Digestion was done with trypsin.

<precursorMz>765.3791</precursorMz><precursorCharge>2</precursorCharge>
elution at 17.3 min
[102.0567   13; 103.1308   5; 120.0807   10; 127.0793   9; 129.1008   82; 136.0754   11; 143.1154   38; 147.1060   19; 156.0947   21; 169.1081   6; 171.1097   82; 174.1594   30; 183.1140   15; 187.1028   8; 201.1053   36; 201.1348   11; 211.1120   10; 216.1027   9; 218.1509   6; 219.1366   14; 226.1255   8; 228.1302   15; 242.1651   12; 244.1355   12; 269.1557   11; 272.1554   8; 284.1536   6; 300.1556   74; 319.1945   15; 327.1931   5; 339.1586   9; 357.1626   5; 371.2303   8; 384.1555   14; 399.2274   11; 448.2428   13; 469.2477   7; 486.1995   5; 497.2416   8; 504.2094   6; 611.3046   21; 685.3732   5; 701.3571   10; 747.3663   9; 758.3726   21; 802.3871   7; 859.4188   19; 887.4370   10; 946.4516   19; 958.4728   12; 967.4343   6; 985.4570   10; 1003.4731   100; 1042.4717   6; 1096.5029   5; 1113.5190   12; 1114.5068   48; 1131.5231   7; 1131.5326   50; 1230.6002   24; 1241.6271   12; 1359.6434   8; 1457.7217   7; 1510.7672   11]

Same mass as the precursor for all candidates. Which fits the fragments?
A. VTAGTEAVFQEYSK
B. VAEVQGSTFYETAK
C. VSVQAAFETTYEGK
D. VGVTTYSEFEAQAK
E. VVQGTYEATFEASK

Pick B, VAEVQGSTFYETAK.

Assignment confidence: 99%
Peak assignments: 102.0567: E immonium, 120.0807: F immonium, 129.1008: y1-H2O, 136.0754: Y immonium, 143.1154: a2, 218.1509: y2, 300.1556: b3, 319.1945: y3, 371.2303: a4, 399.2274: b4, 448.2428: y4, 611.3046: y5, 758.3726: y6, 859.4188: y7, 946.4516: y8, 985.4570: y9-H2O, 1003.4731: y9, 1113.5190: y10-H2O, 1114.5068: y10-NH3, 1131.5326: y10, 1230.6002: y11, 1359.6434: y12